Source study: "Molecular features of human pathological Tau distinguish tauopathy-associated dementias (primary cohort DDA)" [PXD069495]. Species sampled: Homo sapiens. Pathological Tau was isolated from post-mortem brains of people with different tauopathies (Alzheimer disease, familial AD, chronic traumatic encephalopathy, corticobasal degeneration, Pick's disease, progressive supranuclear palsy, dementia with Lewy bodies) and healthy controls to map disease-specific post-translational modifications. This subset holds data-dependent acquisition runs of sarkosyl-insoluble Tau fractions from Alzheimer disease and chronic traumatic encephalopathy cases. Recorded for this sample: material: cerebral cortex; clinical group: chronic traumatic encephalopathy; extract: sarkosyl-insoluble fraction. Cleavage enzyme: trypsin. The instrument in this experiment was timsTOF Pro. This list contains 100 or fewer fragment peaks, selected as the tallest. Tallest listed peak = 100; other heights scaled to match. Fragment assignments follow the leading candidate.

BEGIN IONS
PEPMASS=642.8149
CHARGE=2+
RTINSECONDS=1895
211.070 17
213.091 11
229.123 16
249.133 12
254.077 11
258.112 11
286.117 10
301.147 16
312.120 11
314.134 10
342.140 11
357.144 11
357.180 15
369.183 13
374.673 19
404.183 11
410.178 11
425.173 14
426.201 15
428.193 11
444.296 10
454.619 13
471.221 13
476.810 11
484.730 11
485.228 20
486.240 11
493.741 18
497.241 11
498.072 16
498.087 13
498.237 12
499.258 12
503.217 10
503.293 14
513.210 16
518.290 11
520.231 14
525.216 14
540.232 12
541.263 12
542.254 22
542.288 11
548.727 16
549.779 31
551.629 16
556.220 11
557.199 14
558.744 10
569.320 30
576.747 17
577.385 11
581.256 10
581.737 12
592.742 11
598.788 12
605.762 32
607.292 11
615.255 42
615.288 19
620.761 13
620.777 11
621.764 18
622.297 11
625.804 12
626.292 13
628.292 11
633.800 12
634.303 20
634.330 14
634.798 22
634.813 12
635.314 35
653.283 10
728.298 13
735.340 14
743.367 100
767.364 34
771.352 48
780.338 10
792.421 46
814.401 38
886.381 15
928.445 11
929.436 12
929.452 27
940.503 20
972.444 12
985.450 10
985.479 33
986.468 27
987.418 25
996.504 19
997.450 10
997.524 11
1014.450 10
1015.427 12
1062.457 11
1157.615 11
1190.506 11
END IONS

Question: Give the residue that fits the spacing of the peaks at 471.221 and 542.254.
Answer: A residue mass of 71.037, that of alanine (A), matches the observed gap of 71.033.

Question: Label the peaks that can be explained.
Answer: 357.180 b4+; 471.221 b5+; 484.730 y8-NH3++; 541.263 y9-NH3++; 542.254 b6+; 549.779 y9++; 569.320 y4+; 607.292 y10++; 633.800 p-H2O++; 634.303 p-NH3++; 743.367 y5+; 814.401 y6+; 928.445 y7+; 985.479 y8+

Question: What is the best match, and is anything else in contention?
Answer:
* ADLGNAC[Propionamide]WVHK | very strong

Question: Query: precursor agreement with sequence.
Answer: Computed m/z 642.8113, giving +5.6 ppm error.

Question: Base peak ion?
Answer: m/z 743.367 is labelled y5+, which refers to the last 5 residues (CWVHK), charge 1+.